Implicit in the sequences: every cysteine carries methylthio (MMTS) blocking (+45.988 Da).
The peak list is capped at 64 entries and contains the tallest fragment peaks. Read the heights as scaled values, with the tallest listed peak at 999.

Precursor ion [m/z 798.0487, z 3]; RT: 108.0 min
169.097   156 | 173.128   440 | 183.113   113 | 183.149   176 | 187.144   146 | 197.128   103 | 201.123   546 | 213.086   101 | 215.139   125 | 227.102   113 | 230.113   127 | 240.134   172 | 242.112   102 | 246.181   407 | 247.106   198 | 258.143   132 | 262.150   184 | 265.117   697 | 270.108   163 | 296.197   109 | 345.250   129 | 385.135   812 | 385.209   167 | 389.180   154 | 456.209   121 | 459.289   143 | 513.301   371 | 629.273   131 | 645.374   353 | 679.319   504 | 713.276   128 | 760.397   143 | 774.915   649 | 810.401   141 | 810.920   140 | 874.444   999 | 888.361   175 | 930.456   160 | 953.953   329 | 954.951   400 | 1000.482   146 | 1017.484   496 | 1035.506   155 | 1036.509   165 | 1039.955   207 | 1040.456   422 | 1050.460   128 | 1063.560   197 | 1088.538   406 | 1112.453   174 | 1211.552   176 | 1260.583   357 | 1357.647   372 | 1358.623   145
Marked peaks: 246.181 is y2 +VK | 345.250 is y3 +V | 173.128 is y3++ | 459.289 is y4 +N | 645.374 is y5 +W | 760.397 is y6 +D | 874.444 is y7 +N | 1088.538 is y9 +DV | 1260.583 is y11 +GD | 1357.647 is y12 +P | 679.319 is y12++ | 1035.506 is b9 | 930.456 is b8-H2O | 1017.484 is b9-H2O | 265.117 is a2 | 183.113 is internal SL-H2O | 201.123 is internal SL | 240.134 is internal EK-H2O | 242.112 is internal SPG | 258.143 is internal EK | 270.108 is internal PGD | 385.135 is internal PGDD | 385.209 is internal PSLS | 1036.509 is b9 isotope
Match: EYTEKPSLSPGDDVNDWNVVK (90%)
Modified residues: none
Precursor mass error: +0.5 ppm
Explained intensity: 58%
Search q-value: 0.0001
Organism: Saccharomyces cerevisiae
Measured neutral mass: 2391.124 Da

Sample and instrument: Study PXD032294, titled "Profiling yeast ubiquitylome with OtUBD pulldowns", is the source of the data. Derived from Saccharomyces cerevisiae. Sample details: material: whole cell lysate, affinity pulldown eluate; medium: YPD; time: mid-exponential phase. The protease used was trypsin. The instrument was Q Exactive.